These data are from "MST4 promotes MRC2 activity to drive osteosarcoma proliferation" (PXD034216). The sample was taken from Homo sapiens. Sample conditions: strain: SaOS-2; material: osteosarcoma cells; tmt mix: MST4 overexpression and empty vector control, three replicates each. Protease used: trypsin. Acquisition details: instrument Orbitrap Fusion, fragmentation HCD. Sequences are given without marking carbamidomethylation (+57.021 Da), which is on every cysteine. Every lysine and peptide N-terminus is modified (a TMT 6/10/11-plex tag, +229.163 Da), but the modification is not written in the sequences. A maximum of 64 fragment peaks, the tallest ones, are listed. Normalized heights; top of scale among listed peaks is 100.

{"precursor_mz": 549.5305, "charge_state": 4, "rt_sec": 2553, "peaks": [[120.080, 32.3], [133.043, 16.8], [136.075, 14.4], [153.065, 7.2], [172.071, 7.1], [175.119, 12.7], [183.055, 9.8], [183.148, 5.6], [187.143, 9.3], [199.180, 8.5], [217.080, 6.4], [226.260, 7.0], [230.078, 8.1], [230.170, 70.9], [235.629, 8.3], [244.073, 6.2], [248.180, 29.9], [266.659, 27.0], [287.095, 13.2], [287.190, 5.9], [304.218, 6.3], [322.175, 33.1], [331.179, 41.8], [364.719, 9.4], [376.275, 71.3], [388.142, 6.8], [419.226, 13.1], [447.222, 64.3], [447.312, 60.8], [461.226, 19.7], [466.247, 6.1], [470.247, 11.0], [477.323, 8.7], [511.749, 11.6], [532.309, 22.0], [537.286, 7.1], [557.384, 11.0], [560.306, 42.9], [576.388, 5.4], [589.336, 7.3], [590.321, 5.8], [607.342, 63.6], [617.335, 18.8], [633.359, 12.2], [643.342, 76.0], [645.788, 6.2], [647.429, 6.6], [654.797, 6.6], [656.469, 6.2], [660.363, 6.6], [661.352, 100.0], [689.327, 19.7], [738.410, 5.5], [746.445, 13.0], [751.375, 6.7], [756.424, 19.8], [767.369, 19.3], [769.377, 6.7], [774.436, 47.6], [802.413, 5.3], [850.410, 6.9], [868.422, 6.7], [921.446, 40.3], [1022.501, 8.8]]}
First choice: GCITIIGGGDTAT[Dehydrated]CCAK, probability 0.55; else GCITIIGGGDT[Dehydrated]ATCCAK, probability 0.25; else none of these, probability 0.20
The doubt is over which residue is modified.
From protein: Phosphoglycerate kinase 1 (PGK1, P00558); Protein positions: 366-382; Taxon: Homo sapiens; Precursor neutral mass: 2194.093 Da
Fragment matches, assuming the first: 133.043 -> Imm-C(cam); 172.071 -> int(GGG); 217.080 -> int(DT); 230.078 -> int(GGD); 230.170 -> intact tag; 244.073 -> int(T[Dehydrated]C); 287.095 -> int(GGGD); 287.190 -> b1; 376.275 -> y1; 419.226 -> a2; 447.222 -> b2; 447.312 -> y2; 461.226 -> y6++; 511.749 -> y7++; 532.309 -> a3; 560.306 -> b3; 590.321 -> y3-NH3; 607.342 -> y3; 633.359 -> a4; 643.342 -> b4-H2O; 645.788 -> y11-H2O++; 654.797 -> y11++; 661.352 -> b4; 746.445 -> a5; 756.424 -> b5-H2O; 767.369 -> y4; 774.436 -> b5; 850.410 -> y5; 921.446 -> y6; 1022.501 -> y7